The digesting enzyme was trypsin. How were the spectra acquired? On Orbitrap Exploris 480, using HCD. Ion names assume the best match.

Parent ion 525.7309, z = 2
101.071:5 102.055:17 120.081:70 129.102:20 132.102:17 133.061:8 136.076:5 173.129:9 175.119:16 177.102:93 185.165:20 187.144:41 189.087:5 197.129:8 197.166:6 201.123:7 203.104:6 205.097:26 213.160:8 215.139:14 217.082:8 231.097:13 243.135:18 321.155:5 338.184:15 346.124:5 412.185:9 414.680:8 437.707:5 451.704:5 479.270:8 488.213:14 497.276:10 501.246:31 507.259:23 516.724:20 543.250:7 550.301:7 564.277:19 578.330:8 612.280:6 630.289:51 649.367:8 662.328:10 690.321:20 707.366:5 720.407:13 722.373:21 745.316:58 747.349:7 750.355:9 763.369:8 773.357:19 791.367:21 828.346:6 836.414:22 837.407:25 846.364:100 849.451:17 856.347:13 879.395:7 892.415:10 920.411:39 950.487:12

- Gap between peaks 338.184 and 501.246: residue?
  Subtraction gives 163.062, which matches the residue mass of tyrosine (Y) (163.063).

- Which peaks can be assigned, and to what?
  175.119 (y1+ +R); 338.184 (y2+ +Y); 501.246 (y3+ +Y); 630.289 (y4+ +E); 745.316 (y5+ +D); 846.364 (y6+ +T); 205.097 (b2+ +GF); 321.155 (y2-NH3+); 612.280 (y4-H2O+); 828.346 (y6-H2O+); 414.680 (y6-H2O++); 488.213 (y7-H2O++); 177.102 (a2+); 516.724 (parent-H2O++); 189.087 (internal TD-CO); 217.082 (internal TD); 346.124 (internal TDE); 102.055 (immonium E); 120.081 (immonium F); 136.076 (immonium Y)

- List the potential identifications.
  GFTDEYYR, probability 99%